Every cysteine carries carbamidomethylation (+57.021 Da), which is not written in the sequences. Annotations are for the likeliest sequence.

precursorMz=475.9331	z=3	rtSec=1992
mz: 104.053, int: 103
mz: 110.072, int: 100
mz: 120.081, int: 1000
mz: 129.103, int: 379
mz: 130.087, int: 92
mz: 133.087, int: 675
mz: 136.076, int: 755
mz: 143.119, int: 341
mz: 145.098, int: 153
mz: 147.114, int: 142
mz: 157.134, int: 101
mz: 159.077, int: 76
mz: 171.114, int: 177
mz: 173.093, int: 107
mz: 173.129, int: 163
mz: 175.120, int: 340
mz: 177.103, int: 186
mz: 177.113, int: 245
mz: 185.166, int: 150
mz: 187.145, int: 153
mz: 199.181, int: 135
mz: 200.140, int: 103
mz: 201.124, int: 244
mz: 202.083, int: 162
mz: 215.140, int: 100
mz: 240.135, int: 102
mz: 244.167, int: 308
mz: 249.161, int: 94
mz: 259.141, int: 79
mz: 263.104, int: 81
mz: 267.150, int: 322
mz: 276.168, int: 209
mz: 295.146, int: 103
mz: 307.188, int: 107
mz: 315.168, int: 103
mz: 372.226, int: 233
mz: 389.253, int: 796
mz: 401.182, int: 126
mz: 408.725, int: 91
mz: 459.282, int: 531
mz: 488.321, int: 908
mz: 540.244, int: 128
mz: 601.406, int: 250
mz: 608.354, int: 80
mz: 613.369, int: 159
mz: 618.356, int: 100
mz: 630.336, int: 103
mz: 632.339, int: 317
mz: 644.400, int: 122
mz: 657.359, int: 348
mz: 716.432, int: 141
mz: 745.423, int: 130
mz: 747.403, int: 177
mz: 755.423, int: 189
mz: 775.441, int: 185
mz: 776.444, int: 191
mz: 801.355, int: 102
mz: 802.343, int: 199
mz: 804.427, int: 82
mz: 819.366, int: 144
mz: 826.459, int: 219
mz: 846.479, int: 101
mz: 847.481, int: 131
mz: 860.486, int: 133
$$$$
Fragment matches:
* 110.072 = imm(H)
* 120.081 = imm(F)
* 129.103 = y1-H2O
* 130.087 = y1-NH3
* 145.098 = a2
* 147.114 = y1
* 173.093 = b2
* 200.140 = y2-H2O
* 201.124 = y2-NH3
* 372.226 = y4
* 608.354 = y6
* 618.356 = y12-H2O^2
* 755.423 = y7
* 826.459 = y8
Candidates, best first:
  ATISNLAFVHPGAK (confidence 90%)
PTMs: none | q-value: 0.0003 | Residues the ladder does not order: A1-T2, I3-L6, V9-H10, P11-A13

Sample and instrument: Conditions of this sample: organism: mouse cecal microbiota; treatment: 100% U-13C glucose labelling; medium: deoxygenated M9 medium with 0.3 g/L sodium thioglycolate; setting: anaerobic incubation. Digestion protease: trypsin. Mass spectrometer Orbitrap Fusion Lumos, fragmentation HCD.